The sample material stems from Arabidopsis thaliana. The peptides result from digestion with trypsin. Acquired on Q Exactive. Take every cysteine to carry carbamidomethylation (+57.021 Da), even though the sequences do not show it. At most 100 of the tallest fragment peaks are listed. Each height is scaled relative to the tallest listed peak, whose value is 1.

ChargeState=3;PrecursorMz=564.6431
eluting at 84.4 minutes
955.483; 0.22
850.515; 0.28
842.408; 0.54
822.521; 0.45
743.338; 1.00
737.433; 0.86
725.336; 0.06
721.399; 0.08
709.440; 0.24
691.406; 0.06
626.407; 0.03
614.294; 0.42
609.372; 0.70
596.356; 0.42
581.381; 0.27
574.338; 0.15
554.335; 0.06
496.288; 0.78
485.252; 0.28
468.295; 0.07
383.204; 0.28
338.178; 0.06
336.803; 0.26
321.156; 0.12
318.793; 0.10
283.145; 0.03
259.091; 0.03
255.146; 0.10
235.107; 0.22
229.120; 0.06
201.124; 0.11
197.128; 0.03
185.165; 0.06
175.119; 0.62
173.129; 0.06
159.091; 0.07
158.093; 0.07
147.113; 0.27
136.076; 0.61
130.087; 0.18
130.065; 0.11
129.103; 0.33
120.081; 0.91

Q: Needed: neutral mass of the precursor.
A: That works out to 1690.907 Da: (m/z − 1.00728) × 3.

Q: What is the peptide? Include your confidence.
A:
1. RPELIQLVEEFYR	0.99

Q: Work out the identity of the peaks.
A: 743.338 [y_5], 120.081 [immonium F], 737.433 [b_6], 496.288 [b_4], 609.372 [b_5], 175.119 [y_1], 136.076 [immonium Y], 842.408 [y_6], 822.521 [a_7], 614.294 [y_4], 383.204 [b_3], 850.515 [b_7], 485.252 [y_3], 581.381 [a_5], 709.440 [a_6], 955.483 [y_7], 321.156 [y_2-NH3], 201.124 [int VE-CO], 468.295 [a_4], 158.093 [y_1-NH3], 229.120 [int VE], 259.091 [int EE]

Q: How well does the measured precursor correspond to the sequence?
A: That is an error of +1.9 ppm, since the calculated m/z is 564.6420.

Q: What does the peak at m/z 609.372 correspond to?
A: The ion b_5 gives the peak at m/z 609.372; it corresponds to the first 5 residues (RPELI), charge 1+.

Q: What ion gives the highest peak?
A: m/z 743.338, ion y_5, the last 5 residues (EEFYR), charge 1+.